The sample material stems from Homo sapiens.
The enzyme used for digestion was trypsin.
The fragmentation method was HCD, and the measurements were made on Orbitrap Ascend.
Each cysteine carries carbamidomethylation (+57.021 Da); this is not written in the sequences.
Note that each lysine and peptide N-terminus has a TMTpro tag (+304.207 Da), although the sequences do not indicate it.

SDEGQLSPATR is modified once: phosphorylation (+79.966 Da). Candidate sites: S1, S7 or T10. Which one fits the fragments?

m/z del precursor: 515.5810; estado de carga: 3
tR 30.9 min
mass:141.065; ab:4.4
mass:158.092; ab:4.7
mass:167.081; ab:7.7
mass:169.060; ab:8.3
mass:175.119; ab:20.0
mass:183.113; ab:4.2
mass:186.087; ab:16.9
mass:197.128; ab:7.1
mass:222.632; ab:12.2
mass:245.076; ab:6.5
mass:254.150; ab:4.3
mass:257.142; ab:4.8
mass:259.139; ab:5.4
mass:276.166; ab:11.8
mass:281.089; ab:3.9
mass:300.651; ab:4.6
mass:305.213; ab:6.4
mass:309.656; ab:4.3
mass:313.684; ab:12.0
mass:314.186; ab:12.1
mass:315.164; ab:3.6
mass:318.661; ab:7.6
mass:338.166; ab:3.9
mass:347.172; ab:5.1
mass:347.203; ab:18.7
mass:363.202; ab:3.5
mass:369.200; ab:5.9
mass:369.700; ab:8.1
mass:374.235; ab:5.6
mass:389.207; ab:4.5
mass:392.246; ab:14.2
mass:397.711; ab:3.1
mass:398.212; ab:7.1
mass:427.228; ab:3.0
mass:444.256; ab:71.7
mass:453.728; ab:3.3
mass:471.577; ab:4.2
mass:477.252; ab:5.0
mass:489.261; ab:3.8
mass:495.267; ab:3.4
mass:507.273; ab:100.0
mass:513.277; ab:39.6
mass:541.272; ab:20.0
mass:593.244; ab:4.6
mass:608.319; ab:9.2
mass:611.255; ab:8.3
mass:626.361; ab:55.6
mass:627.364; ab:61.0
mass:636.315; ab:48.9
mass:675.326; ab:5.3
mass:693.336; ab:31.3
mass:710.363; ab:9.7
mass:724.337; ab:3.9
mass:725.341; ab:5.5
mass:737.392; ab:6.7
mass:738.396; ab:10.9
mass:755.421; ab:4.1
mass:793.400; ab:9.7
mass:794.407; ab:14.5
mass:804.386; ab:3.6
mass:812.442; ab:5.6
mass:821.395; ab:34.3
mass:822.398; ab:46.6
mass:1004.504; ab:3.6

The fragment evidence, y4²⁺ at 222.632, y3 at 347.203 and y4 at 444.256, agrees with S7 but not with T10. A modification at S7 accounts for b2 at 507.273, b3 at 636.315 and b5 at 821.395, whereas one at S1 does not. The modified site is S7, giving SDEGQLS(ph)PATR.

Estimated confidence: firm, 99%
Annotated peaks: y1 175.12; y2 276.17; y3 347.20; y4 444.26; y4²⁺ 222.63; y5 611.26; y6 724.34; b1 392.25; b2 507.27; b3 636.32; b4 693.34; b5 821.40; y1-NH3 158.09; y2-NH3 259.14; y4-NH3 427.23; y5-H3PO4 513.28; y5-H2O 593.24; y5-H3PO4²⁺ 257.14; y6-H3PO4 626.36; y6-H3PO4²⁺ 313.68; b2-H2O 489.26; b4-H2O 675.33; a3 608.32; a5 793.40; int. GQ 186.09; int. DE 245.08; int. LS(ph) 281.09; whole tag 305.21